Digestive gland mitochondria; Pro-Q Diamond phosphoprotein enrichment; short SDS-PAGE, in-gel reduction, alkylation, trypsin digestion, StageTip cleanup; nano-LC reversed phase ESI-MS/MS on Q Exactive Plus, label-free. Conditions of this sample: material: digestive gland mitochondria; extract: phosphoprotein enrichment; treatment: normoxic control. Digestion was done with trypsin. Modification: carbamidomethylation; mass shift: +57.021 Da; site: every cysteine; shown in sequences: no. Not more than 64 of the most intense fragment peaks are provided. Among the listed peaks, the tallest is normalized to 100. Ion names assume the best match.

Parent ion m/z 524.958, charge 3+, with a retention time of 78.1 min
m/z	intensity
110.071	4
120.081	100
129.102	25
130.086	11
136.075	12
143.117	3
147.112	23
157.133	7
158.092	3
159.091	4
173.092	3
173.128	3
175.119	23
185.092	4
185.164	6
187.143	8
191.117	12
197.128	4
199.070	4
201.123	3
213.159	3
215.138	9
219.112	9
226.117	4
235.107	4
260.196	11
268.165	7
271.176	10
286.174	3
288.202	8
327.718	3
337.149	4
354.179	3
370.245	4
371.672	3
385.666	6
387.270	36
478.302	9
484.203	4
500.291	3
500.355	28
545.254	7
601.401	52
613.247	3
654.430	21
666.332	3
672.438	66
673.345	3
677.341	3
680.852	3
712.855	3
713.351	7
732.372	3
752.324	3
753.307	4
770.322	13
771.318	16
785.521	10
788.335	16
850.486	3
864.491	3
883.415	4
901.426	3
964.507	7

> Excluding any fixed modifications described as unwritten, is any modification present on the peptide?
No modifications to list.

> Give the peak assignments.
ion	m/z
y1-NH3	158.092
int(AT)	173.092
y1	175.119
int(IV-CO)	185.164
int(TI-CO)	187.143
int(TI-H2O)	197.128
int(IV)	213.159
int(TI)	215.138
int(IAT-H2O)	268.165
y2-NH3	271.176
int(IAT)	286.174
y2	288.202
y6-H2O²⁺	327.718
b3-H2O	354.179
y3-NH3	370.245
b7-H2O²⁺	385.666
y3	387.270
b4-NH3	484.203
y4	500.355
y5	601.401
b5-NH3	613.247
y6-H2O	654.430
y6	672.438
b7-H2O	770.322
b7-NH3	771.318
y7	785.521
b7	788.335
b8-H2O	883.415
b8	901.426

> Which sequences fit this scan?
QDKEESAIATIVIR
Reliability: 99%
Could also be: nothing close

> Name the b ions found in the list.
b7 and b8.

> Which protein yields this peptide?
CCT8 (MEDL_30802, A0A8S3SD13), residues 644 to 657 (shared; other genes: 1).

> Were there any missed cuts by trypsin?
Missed after K3; count 1.

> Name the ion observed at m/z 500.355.
The ion observed at m/z 500.355 is y4. It represents the last 4 residues (IVIR), charge 1+.